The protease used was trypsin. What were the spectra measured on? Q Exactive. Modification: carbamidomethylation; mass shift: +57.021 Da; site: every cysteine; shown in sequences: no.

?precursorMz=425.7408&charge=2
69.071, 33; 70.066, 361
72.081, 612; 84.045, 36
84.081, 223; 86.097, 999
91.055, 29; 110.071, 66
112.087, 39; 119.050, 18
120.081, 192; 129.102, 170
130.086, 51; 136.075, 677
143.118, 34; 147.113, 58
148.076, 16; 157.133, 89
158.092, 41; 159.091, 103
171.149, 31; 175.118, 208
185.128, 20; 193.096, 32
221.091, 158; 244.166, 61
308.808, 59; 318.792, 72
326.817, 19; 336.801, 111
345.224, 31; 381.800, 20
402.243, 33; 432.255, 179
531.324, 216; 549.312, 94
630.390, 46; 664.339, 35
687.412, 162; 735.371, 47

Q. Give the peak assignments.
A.
y1 +R	175.118
y3 +GL	345.224
y4 +S	432.255
y5 +V	531.324
y6 +V	630.390
y7 +G	687.412
b2 +YG	221.091
y1-NH3	158.092
a2	193.096
Imm-V	72.081
Imm-L/I	86.097
Imm-R-NH3	112.087
Imm-Y	136.075

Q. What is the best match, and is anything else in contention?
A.
1) YGVVSGLR, near certain, 99%
Apparently also in the isolation window: IADFGVAR [z=2] - b2 185.128, y4 402.243, y5 549.312, y6 664.339, y7 735.371